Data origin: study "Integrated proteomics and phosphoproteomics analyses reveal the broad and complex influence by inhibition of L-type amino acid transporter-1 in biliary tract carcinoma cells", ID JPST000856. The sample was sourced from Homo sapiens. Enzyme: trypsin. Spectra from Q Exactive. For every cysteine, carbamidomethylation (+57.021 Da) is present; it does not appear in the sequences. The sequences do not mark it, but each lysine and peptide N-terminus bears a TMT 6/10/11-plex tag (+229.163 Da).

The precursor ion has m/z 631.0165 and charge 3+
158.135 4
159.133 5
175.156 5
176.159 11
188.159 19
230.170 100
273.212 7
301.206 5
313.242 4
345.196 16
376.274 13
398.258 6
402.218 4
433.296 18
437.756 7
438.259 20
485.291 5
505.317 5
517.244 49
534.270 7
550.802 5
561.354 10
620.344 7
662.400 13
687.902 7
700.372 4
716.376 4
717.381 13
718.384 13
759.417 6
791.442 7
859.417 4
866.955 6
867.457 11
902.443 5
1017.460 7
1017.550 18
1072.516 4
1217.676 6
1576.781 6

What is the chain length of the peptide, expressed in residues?
Peptide length = 11 residues.

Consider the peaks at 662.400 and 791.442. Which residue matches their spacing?
gap=129.042; residue=glutamate (E); residue mass=129.043

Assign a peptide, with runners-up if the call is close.
1. DGDKPEETQGK: very high

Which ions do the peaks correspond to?
230.170 is whole tag, 517.244 is b3, 433.296 is y2, 345.196 is b1, 662.400 is y4, 376.274 is y1, 561.354 is y3, 687.902 is y8^2, 791.442 is y5, 437.756 is b4^2, 550.802 is b6^2, 402.218 is b2

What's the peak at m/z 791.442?
The peak at m/z 791.442 belongs to y5, i.e. the last 5 residues (ETQGK), charge 1+.